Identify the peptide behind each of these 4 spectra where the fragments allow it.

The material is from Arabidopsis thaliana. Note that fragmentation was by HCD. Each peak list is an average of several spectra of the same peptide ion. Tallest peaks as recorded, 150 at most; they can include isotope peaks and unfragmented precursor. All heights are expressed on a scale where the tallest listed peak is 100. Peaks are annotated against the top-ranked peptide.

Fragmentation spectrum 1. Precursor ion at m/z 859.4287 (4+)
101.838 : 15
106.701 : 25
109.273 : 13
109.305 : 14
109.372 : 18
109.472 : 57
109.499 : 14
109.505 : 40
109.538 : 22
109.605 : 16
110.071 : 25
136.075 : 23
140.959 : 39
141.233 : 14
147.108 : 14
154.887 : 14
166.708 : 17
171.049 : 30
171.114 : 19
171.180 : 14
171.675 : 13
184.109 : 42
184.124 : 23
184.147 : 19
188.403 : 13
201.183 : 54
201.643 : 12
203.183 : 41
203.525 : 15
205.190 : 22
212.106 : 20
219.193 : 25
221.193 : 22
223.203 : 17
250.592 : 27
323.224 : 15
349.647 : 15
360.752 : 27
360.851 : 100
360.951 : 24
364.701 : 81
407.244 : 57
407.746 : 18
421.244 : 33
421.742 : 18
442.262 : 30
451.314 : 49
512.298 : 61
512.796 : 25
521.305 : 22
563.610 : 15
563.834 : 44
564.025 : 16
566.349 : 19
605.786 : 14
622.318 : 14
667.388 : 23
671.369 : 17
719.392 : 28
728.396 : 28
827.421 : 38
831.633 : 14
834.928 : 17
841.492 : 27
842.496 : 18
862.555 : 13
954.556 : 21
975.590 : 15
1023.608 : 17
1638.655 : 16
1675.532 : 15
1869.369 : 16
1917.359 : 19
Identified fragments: 364.701 [b5++]; 512.298 [b8-H2O++]; 451.314 [y1+]; 827.421 [y4+]; 421.244 [b6++]; 442.262 [b1+]; 728.396 [b5+]; 841.492 [b6+]; 512.796 [b8-H2O++ 13C]; 110.071 [immonium H]; 667.388 [y3+]; 521.305 [b8++]; 954.556 [b7+]; 566.349 [y2+]; 842.496 [b6+ 13C]; 421.742 [b6++ 13C]; 1023.608 [b8-H2O+]; 671.369 [b4+]; 622.318 [b10++]
Proposed peptide: [iTRAQ8plex]-HTGAGILSMANSGPNTN[Deamidated]GSQFFIC[Carbamidomethyl]TDK[iTRAQ8plex] (0.55); [iTRAQ8plex]-HTGAGILSMANSGPN[Deamidated]TNGSQFFIC[Carbamidomethyl]TDK[iTRAQ8plex] (0.10); [iTRAQ8plex]-HTGAGILSMANSGPNTNGSQ[Deamidated]FFIC[Carbamidomethyl]TDK[iTRAQ8plex] (0.10); [iTRAQ8plex]-HTGAGILSMAN[Deamidated]SGPNTNGSQFFIC[Carbamidomethyl]TDK[iTRAQ8plex] (0.10)
Same sequence; the site is what is uncertain.

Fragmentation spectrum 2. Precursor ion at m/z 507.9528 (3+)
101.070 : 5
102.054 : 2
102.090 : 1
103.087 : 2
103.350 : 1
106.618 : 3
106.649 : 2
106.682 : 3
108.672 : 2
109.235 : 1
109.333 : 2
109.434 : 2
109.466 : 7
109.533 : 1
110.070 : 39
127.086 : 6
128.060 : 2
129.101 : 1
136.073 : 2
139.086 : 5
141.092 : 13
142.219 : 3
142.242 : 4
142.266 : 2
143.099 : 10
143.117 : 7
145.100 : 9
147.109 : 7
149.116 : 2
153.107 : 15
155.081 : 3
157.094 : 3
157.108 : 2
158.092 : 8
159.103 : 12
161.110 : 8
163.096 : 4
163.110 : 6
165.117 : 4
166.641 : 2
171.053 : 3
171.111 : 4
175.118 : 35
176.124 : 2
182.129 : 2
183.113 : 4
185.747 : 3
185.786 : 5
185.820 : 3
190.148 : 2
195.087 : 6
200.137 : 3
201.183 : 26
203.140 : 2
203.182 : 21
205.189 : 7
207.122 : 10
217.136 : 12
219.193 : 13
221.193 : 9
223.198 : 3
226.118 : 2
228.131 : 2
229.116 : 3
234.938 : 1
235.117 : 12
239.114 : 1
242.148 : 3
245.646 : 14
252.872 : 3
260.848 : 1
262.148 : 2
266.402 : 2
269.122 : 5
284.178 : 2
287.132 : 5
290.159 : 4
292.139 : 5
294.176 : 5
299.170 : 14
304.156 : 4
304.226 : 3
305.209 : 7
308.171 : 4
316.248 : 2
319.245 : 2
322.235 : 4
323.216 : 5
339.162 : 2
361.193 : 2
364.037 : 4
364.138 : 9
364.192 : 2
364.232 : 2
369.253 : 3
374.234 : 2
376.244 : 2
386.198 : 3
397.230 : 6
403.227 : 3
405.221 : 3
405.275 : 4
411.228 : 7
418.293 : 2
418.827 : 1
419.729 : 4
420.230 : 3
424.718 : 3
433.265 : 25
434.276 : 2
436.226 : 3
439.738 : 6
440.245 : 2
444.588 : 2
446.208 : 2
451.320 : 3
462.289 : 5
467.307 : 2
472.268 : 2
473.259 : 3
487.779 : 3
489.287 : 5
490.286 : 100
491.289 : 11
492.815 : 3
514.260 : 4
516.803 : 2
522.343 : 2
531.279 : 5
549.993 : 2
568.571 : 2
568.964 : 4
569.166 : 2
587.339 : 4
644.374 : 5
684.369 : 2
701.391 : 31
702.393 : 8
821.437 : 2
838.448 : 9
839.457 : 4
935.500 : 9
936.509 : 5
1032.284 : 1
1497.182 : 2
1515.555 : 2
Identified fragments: 490.286 [b2+]; 110.070 [immonium H]; 175.118 [y1+]; 701.391 [y6+]; 433.265 [b1+]; 299.170 [internal-GIQ]; 235.117 [internal-PH]; 491.289 [b2+ 13C]; 207.122 [internal-PH-CO]; 935.500 [y8+]; 838.448 [y7+]; 702.393 [y6+ 13C]; 158.092 [y1-NH3+]; 305.209 [whole tag]; 411.228 [b5++]; 143.117 [internal-GI-CO]; 195.087 [internal-HG]; 439.738 [b6++]; 127.086 [internal-GP-CO]; 644.374 [y5+]; 462.289 [a2+]; 936.509 [y8+ 13C]; 531.279 [y4+]; 292.139 [internal-PHG]; 101.070 [immonium Q]; 287.132 [y2-NH3+]; 308.171 [internal-HGI]; 405.275 [a1+]; 587.339 [b3+]; 419.729 [y7++]; 171.111 [internal-GI]; 839.457 [y7+ 13C]; 304.156 [y2+]; 514.260 [y4-NH3+]; 405.221 [internal-PHGI]; 420.230 [y7++ 13C]; 436.226 [internal-HGIQ]; 487.779 [b7-NH3++]; 473.259 [b2-NH3+]; 242.148 [internal-IQ]; 200.137 [internal-QV-CO]; 155.081 [internal-GP]; 403.227 [y3+]; 229.116 [internal-VE]; 386.198 [y3-NH3+]; 440.245 [b6++ 13C]; 684.369 [y6-NH3+]; 157.108 [y1-H2O+]; 176.124 [y1+ 13C]; 434.276 [b1+ 13C]; 472.268 [b2-H2O+]; 102.054 [immonium E]; 228.131 [internal-QV]; 821.437 [b5+]
Proposed peptide: [iTRAQ8plex]-QGPPHGIQVER (0.99)

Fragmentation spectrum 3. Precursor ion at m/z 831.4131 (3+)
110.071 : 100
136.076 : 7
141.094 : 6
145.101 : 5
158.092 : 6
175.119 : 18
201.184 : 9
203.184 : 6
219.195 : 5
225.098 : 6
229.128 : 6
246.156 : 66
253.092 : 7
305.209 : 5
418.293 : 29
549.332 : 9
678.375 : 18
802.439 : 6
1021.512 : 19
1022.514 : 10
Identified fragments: 110.071 [immonium H]; 246.156 [y2+]; 418.293 [b1+]; 1021.512 [b6+]; 678.375 [b3+]; 175.119 [y1+]; 1022.514 [b6+ 13C]; 549.332 [b2+]; 253.092 [internal-DH]; 225.098 [internal-DH-CO]; 158.092 [y1-NH3+]; 802.439 [y8+]; 229.128 [y2-NH3+]; 305.209 [whole tag]
Proposed peptide: [iTRAQ8plex]-IMEIDDHIGC[Carbamidomethyl]AMSGLIADAR (0.90)

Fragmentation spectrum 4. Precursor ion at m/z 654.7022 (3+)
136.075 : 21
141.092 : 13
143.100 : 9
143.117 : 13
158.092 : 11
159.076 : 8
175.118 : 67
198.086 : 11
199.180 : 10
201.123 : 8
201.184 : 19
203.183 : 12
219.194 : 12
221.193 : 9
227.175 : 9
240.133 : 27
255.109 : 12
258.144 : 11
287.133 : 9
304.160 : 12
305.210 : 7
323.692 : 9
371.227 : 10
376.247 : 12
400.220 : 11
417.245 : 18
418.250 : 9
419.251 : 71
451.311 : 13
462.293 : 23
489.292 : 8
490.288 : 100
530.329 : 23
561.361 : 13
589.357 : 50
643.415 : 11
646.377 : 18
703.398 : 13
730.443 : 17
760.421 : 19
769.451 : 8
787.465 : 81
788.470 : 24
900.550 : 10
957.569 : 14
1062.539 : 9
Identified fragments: 490.288 [b2+]; 787.465 [y7+]; 419.251 [b1+]; 175.118 [y1+]; 589.357 [b3+]; 240.133 [internal-SGL-H2O]; 788.470 [y7+ 13C]; 462.293 [a2+]; 530.329 [y4+]; 760.421 [b6+]; 417.245 [y3+]; 646.377 [b4+]; 730.443 [y6+]; 957.569 [y9+]; 561.361 [a3+]; 703.398 [b5+]; 304.160 [y2+]; 400.220 [y3-NH3+]; 643.415 [y5+]; 158.092 [y1-NH3+]; 258.144 [internal-SGL]; 371.227 [internal-LGSL]; 900.550 [y8+]; 199.180 [internal-LL-CO]; 1062.539 [b10+]; 287.133 [y2-NH3+]; 418.250 [y3+ 13C]; 227.175 [internal-LL]; 769.451 [y7-H2O+]; 201.123 [internal-SL]; 159.076 [internal-GT]; 305.210 [whole tag]
Proposed peptide: [iTRAQ8plex]-NAVGGGTGSGLGSLLLER (0.99)